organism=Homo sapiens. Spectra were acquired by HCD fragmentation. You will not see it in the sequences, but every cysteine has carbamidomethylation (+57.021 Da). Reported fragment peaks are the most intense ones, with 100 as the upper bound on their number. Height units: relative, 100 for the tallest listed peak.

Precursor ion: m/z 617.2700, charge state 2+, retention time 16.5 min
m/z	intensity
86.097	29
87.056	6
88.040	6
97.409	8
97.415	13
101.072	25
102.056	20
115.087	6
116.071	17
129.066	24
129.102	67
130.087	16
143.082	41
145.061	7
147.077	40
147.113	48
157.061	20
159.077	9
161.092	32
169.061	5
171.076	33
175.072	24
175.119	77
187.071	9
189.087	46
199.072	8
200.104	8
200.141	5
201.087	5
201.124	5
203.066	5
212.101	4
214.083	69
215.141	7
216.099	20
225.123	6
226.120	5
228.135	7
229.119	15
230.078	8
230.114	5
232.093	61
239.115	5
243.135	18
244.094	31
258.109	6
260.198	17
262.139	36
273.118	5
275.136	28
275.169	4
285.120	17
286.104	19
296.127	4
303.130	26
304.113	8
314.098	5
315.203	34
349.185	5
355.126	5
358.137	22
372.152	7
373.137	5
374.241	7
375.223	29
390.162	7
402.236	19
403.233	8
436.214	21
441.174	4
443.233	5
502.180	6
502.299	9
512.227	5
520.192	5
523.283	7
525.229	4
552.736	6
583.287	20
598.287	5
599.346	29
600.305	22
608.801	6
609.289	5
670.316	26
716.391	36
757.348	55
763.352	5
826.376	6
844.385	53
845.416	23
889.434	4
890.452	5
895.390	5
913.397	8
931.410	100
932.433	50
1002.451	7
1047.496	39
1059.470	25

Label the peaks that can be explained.
a2 147.077 | b2-18 157.061 | b2 175.072 | y1 175.119 | b3-18 214.083 | internal SGA 216.099 | b3 232.093 | a4 275.136 | b4-18 285.120 | b4 303.130 | y3 349.185 | b5-18 372.152 | b5 390.162 | y4 436.214 | y5 583.287 | y6 670.316 | y7 757.348 | y8-18 826.376 | y8 844.385 | y9-18 913.397 | y9 931.410 | y10 1002.451 | y11 1059.470

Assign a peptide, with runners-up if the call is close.
SSGASSSSFSSSR (prob. 99%)